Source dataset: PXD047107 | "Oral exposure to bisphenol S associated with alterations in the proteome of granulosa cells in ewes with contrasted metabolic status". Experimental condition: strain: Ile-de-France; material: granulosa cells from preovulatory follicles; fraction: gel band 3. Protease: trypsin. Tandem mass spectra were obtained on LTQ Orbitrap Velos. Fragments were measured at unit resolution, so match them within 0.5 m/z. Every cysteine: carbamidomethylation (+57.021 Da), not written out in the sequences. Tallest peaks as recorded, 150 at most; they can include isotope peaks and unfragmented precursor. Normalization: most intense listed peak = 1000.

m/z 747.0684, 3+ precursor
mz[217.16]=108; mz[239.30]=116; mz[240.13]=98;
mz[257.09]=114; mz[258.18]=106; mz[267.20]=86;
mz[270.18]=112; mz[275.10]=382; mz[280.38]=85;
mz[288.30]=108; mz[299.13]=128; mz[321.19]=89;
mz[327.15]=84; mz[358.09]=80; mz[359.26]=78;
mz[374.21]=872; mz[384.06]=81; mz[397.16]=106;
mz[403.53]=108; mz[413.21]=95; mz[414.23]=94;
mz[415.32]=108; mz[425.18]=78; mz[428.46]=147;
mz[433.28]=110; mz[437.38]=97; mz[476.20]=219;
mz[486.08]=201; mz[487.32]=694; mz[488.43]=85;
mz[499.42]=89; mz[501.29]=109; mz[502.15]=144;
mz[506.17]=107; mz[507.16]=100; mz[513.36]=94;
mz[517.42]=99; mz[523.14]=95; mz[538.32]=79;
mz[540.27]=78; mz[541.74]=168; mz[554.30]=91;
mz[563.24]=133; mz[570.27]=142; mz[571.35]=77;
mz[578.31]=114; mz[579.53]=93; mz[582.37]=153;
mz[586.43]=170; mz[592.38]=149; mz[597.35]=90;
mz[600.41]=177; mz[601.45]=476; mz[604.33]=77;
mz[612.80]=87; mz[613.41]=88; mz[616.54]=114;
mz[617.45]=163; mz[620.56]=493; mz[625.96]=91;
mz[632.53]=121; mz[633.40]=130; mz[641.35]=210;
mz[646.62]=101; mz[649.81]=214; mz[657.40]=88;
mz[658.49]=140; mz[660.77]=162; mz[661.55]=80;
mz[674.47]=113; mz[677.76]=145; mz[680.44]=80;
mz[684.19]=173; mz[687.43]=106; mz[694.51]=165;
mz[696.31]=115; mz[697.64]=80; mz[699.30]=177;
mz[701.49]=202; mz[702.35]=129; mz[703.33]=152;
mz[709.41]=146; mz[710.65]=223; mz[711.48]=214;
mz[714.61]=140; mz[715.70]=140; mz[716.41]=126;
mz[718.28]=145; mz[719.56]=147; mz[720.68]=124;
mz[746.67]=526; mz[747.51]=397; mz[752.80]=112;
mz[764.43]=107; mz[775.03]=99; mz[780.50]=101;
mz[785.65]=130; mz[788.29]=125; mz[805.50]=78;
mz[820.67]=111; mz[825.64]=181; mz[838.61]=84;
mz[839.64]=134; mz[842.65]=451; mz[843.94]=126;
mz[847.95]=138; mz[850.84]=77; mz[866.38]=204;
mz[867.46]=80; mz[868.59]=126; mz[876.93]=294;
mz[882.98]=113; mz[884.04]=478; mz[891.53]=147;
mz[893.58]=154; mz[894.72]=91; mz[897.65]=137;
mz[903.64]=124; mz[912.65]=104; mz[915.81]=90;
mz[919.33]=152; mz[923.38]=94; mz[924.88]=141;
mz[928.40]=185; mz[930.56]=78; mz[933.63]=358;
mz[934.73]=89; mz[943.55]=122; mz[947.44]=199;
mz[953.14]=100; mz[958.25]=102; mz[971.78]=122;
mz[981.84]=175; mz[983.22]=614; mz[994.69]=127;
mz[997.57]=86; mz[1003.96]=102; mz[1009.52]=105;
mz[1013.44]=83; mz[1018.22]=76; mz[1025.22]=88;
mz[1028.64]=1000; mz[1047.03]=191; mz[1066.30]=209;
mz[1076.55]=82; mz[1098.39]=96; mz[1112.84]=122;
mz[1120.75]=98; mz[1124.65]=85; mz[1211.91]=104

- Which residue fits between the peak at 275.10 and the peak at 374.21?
  The spacing comes out at 99.11. That corresponds to valine (V), residue mass 99.07.

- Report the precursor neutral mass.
  The calculation (m/z − 1.00728) × 3 returns 2238.183 Da.

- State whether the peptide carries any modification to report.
  No modification to report.

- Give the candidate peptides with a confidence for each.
  SQHFDGLVVEVWNQLLVQK
Certainty: very strong
Next best: none

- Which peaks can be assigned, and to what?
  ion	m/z
y2+	275.10
y3+	374.21
y4+	487.32
y5+	600.41
y7+	842.65
y8+	1028.64
y18++	1076.55
b12++	699.30
b14++	820.67
b15++	876.93
b16++	933.63
b17++	983.22
b18++	1047.03
y4+ isotope	488.43

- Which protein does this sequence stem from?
  Chitinase domain containing 1 (CHID1, A0AC11BEU0), residues 183 to 201; it is shared, with other genes numbering 2.

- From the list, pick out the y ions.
  y2, y3, y4, y5, y7, y8 and y18.

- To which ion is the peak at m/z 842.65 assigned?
  m/z: 842.65 | Ion: y7+ | Description: the last 7 residues (NQLLVQK), charge 1+